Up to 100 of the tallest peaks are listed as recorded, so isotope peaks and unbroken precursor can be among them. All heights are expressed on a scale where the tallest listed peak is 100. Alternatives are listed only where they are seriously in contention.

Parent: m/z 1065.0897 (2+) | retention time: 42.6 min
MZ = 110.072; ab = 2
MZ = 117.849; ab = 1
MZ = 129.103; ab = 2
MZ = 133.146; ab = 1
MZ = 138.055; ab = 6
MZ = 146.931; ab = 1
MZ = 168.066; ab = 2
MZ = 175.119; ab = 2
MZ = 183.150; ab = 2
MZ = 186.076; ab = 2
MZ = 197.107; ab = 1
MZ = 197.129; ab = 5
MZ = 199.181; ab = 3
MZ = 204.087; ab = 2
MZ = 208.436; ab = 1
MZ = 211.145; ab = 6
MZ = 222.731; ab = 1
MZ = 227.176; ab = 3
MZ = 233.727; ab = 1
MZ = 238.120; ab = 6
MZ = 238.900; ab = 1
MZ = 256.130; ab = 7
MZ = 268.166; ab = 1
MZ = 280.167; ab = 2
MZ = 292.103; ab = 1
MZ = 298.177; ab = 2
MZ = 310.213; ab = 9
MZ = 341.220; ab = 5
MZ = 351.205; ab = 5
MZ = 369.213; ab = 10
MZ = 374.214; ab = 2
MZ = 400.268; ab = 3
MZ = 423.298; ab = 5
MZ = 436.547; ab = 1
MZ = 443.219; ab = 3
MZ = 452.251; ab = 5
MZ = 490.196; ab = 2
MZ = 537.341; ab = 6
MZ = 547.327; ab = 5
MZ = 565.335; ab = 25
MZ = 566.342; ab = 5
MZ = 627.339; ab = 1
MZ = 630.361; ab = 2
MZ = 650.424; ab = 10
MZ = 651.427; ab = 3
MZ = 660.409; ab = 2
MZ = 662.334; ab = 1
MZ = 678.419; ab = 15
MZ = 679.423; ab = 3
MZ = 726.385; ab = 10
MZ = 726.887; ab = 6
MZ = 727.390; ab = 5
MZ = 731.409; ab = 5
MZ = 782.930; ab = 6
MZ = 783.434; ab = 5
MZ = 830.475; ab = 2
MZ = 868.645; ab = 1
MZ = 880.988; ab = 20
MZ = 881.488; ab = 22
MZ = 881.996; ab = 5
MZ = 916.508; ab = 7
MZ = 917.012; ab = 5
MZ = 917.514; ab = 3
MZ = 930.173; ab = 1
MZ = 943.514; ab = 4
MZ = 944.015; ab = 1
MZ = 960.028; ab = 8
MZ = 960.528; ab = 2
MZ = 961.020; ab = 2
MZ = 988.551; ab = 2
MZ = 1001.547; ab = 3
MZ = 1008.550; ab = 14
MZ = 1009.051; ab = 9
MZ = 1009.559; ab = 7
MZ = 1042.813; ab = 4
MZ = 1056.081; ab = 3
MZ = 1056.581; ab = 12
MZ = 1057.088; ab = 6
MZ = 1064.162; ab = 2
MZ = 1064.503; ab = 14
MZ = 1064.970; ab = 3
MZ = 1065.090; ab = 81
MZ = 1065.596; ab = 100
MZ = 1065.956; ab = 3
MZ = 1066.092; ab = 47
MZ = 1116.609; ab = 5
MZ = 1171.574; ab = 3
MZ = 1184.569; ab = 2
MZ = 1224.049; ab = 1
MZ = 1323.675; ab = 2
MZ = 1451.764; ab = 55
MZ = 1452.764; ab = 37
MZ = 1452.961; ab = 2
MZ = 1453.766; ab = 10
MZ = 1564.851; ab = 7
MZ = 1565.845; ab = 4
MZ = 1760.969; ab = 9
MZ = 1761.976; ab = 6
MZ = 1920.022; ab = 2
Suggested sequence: IPSAPVIPTHQASVTTERPK (0.99)
Modifications: none
Formula: C94H157N27O29
Matched intensity: 88%
Protein: Oxysterol-binding protein-related protein 7 (OSBPL7, Q9BZF2)
Measured neutral mass: 2128.165 Da
Ion assignments: 110.072 (Imm-H); 129.103 (y1-H2O); 183.150 (a2); 197.129 (PV internal); 211.145 (b2); 238.120 (PSA-H2O internal); 256.130 (PSA internal); 268.166 (APV internal); 280.167 (b3-H2O); 298.177 (b3); 310.213 (PVI internal); 341.220 (a4); 351.205 (b4-H2O); 369.213 (b4); 400.268 (y3); 452.251 (PSAPV internal); 537.341 (a6); 547.327 (b6-H2O); 565.335 (b6); 566.342 (b6 13C); 627.339 (y11^2); 630.361 (y5); 650.424 (a7); 651.427 (a7 13C); 660.409 (b7-H2O); 678.419 (b7); 679.423 (b7 13C); 726.385 (y13^2); 726.887 (y13^2 13C); 727.390 (y13^2 13C2); 731.409 (y6); 782.930 (y14^2); 783.434 (y14^2 13C); 830.475 (y7); 880.988 (y16^2); 881.488 (y16^2 13C); 881.996 (y16^2 13C2); 916.508 (y17^2); 917.012 (y17^2 13C); 917.514 (y17^2 13C2); 943.514 (b18^2); 944.015 (b18^2 13C); 960.028 (y18^2); 960.528 (y18^2 13C); 988.551 (y9); 1008.550 (y19^2); 1009.051 (y19^2 13C); 1009.559 (y19^2 13C2); 1056.081 (p-H2O^2); 1056.581 (p-NH3^2); 1057.088 (p-NH3^2 13C); 1065.090 (p^2); 1065.596 (p^2 13C); 1066.092 (p^2 13C2); 1116.609 (y10); 1451.764 (y13); 1452.764 (y13 13C); 1453.766 (y13 13C2); 1564.851 (y14); 1565.845 (y14 13C); 1760.969 (y16); 1761.976 (y16 13C)

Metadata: Sample species: Homo sapiens. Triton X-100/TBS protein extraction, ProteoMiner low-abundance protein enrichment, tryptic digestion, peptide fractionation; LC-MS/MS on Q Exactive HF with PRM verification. Sample details: material: bladder tissue; method: LC-MS/MS, Q Exactive HF. Enzyme: trypsin. Note that fragmentation was by HCD.